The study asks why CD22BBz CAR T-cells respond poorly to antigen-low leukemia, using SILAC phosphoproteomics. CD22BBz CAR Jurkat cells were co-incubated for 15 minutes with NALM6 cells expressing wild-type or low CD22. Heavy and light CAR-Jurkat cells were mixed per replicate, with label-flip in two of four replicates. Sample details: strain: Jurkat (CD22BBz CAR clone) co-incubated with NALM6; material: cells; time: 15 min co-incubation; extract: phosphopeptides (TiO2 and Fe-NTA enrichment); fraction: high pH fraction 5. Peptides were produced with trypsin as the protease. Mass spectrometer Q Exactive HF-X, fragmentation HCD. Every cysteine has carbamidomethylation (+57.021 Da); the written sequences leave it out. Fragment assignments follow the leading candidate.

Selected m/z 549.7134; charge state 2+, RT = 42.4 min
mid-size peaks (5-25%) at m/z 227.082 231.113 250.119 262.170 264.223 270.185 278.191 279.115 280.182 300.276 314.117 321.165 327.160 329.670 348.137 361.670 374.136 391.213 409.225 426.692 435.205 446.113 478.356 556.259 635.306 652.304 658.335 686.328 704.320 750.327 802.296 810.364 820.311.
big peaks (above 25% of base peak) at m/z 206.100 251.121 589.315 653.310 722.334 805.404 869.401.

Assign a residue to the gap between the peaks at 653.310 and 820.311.
The step is 167.001; serine (S) with phosphorylation has residue mass 166.998 and matches it.

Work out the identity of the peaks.
a(2)	251.121
y(2)-H2O	262.170
b(2)	279.115
y(2)	280.182
y(5) 2+	327.160
b(3)-H3PO4	348.137
y(6)-H3PO4 2+	361.670
int PM[Oxidation]E	374.136
y(3)-H2O	391.213
y(3)	409.225
y(7)-H3PO4 2+	435.205
b(3)	446.113
y(4)	556.259
y(5)-CH4SO	589.315
y(5)-H2O	635.306
y(5)	653.310
y(6)-H3PO4	722.334
y(6)-H2O	802.296
y(6)	820.311
y(7)-H3PO4	869.401

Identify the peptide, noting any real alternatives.
MFS[Phospho]PM[Oxidation]EEK[Label:2H(4)]
How sure: 0.99

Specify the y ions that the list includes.
y2, y3, y4, y5 and y6.